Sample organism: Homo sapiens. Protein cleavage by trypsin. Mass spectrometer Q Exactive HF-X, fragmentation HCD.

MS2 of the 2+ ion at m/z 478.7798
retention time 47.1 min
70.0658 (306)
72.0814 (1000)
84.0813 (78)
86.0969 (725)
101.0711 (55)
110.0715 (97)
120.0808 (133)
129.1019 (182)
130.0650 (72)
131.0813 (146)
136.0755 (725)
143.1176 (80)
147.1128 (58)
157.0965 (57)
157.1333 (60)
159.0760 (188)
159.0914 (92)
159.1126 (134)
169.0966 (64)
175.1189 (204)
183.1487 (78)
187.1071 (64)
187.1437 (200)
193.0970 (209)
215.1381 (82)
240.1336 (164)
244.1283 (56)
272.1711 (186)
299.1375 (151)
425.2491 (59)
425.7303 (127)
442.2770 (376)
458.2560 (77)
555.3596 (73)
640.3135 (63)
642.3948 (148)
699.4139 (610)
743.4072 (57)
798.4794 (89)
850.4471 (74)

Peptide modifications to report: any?
No modifications to list.

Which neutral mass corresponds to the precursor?
By the relation M = (m/z − 1.00728) × 2, M is 955.545 Da.

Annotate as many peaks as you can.
175.1189 is y1 | 442.2770 is y4 | 555.3596 is y5 | 642.3948 is y6 | 699.4139 is y7 | 798.4794 is y8 | 159.0760 is b2 | 425.2491 is y4-NH3 | 240.1336 is b3-H2O | 131.0813 is a2 | 129.1019 is internal-VG-CO | 157.0965 is internal-VG | 159.1126 is internal-SV-CO | 169.0966 is internal-SV-H2O | 187.1071 is internal-SV | 244.1283 is internal-SVG | 70.0658 is immonium P | 72.0814 is immonium V | 86.0969 is immonium L/I

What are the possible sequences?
{"ASVGSLPGLR": "very strong"}

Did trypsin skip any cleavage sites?
Missed cleavages: none.